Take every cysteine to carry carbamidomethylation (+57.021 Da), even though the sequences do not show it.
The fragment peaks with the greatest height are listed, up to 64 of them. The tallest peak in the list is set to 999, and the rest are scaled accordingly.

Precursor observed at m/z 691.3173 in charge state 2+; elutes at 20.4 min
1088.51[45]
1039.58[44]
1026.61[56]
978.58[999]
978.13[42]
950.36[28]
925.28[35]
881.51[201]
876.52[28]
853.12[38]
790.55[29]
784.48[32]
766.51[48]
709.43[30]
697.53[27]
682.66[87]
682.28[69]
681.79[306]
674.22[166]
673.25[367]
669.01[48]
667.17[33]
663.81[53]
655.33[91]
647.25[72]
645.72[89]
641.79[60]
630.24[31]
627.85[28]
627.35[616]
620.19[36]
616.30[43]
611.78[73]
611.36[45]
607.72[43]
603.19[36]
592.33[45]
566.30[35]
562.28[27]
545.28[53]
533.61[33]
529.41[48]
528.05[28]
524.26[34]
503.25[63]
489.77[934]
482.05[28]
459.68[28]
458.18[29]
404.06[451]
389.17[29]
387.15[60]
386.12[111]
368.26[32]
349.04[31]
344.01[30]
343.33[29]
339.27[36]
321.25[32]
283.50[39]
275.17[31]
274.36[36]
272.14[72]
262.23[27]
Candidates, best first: {"NSSDPPPASGEAPR": 0.99}
Modifications: none; Chemical formula: C56H88N18O23; Monoisotopic mass: 1380.6270 Da; Backbone bonds with an ion: 6 of 13; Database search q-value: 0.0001; Protein: Mitochondrial import inner membrane translocase subunit Tim21 (AB1Y20_023676, A0AB34JEI2); Precursor neutral mass: 1380.620 Da
Matched peaks:
mz,ion
343.33,y3
386.12,b4-H2O
404.06,b4
489.77,y10^2+
529.41,y5
616.30,y6
784.48,y8
881.51,y9
978.58,y10
1039.58,b11

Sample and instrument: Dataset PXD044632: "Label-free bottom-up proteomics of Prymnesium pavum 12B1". The sample derives from Prymnesium parvum. Experimental condition: strain: 12B1; material: lyophilized cell pellet; extract: tryptic peptides (urea/SDS lysate). Proteolysis was carried out with trypsin. Instrument: Orbitrap Fusion (fragmentation by CID). Low-resolution MS/MS; allow 0.5 m/z on fragment masses.